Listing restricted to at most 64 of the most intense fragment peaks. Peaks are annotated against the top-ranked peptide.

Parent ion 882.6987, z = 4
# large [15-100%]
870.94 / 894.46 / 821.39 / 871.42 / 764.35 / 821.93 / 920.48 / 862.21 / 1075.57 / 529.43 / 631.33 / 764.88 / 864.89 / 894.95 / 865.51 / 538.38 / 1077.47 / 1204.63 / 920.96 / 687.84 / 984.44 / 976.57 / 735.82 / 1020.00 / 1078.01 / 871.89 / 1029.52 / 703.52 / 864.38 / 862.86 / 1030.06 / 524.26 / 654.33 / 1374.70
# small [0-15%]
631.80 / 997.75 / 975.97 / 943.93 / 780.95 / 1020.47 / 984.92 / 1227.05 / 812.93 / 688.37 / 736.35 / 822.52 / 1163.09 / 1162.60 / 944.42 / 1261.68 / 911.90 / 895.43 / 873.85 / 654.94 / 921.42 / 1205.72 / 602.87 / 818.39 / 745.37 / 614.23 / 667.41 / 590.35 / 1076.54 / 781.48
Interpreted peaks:
538.38,y2 +SK[TMTpro]
667.41,y3 +E
764.35,y10++
821.39,y11++ +N
870.94,y12++ +V
920.48,y13++ +V
614.23,y13+++
984.44,y14++ +Q
1020.00,y15++ +A
1077.47,y16++ +D
1162.60,y18++ +GL
1227.05,y19++ +E
590.35,b3 +[TMTpro]-DLG
703.52,b4 +L
976.57,b7 +GDT
1075.57,b8 +V
1204.63,b9 +E
1261.68,b10 +G
1374.70,b11 +L
780.95,b13++ +DA
894.46,b15++ +QV
943.93,b16++ +V
1029.52,b18++ or y6-H2O
1076.54,b8 13C
1205.72,b9 13C
Sequence: [TMTpro]-DLGLGDTVEGLDAQVVNGYM[Oxidation]IHDQESK[TMTpro], 99%
Calculated mass: 3526.7747 Da; Error: -2.5 ppm; Explained intensity: 48%; Cleavages seen: 15 of 26; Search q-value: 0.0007; Source protein: Squalene monooxygenase (SQLE, Q14534); Position in protein: 177-203; Observed mass: 3526.766 Da

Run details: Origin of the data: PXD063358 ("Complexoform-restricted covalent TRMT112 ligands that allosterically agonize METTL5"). Source species: Homo sapiens. Conditions of this sample: strain: Ramos; material: cells; extract: streptavidin enrichment of probe-labelled proteins (protein-directed ABPP); method: TMT multiplex, MS3, Orbitrap; multiplexed conditions: DMSO or competitors FWG-1A, FWG-1B, FWG-2A, FWG-2B (50 µM, 3 h) followed by alkyne probes FWG-3A, FWG-3B, FWG-4A, FWG-4B (10 µM, 1 h); fraction: 06. Proteolytic enzyme: trypsin. The method of fragmentation was CID. MS2 resolution: low (0.5 m/z tolerance).